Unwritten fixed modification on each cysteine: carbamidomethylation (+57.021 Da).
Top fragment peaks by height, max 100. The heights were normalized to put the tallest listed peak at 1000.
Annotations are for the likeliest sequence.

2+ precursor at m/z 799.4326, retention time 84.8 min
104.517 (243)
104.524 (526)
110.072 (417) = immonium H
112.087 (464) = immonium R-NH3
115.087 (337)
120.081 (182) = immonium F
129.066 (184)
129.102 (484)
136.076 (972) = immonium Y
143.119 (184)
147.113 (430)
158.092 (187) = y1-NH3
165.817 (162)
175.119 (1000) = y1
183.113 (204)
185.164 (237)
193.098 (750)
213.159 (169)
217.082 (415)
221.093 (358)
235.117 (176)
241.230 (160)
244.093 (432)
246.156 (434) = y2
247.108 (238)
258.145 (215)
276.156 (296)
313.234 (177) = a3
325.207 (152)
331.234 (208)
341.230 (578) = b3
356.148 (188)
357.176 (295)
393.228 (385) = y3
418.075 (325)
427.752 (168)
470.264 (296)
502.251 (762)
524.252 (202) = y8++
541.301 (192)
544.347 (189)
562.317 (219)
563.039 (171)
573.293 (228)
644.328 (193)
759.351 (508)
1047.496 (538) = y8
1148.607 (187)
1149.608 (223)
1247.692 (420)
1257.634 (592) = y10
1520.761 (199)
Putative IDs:
#1 LARPLPHQYEFAR, probability 0.90
Cleavages seen: 5 of 12; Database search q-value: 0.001; Protein's organism: Bordetella bronchiseptica; Neutral mass: 1596.851 Da

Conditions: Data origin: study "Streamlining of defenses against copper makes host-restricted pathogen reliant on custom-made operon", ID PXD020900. Species: Bordetella bronchiseptica. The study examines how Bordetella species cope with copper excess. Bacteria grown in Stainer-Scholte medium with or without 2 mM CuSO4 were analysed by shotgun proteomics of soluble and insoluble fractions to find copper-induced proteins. Experimental condition: material: cells; medium: Stainer-Scholte medium. The proteins had been digested by trypsin. Analysis was carried out on Q Exactive.